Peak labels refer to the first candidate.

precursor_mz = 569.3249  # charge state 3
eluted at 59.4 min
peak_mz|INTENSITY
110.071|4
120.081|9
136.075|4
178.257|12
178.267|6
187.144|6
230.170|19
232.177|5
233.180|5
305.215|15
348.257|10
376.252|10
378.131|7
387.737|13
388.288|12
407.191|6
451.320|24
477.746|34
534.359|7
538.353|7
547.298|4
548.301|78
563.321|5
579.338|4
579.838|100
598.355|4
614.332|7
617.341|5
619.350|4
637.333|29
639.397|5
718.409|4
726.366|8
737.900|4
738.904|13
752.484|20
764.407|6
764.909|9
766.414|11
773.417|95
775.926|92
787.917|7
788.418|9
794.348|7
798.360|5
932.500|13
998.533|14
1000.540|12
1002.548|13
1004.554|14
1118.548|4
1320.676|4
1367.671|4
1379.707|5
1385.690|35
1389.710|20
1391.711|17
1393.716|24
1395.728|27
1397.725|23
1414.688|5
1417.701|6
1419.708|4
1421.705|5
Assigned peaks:
  579.838 y8^2+
  548.301 b3
  451.320 y1
  752.484 y4
  305.215 cleaved tag
  348.257 a1
  376.252 b1
  538.353 y2
  407.191 internal LGVD[Cation:Na]
  639.397 y3
  563.321 precursor-18^3+
  718.409 b5
Top hit: [TMTpro]-AGDLGVDLTSK[TMTpro] and a sodium ion in place of a proton (+21.982 Da), position not fixed by the fragments
Probability correct: 90%
Precursor neutral mass: 1704.953 Da

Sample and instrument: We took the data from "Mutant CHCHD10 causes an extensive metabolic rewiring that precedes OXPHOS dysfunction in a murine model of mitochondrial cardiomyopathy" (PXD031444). The sample analysed here came from Mus musculus. Recorded for this sample: material: heart. Digestion was done with trypsin. MS/MS on Orbitrap Fusion Lumos, fragmentation by HCD.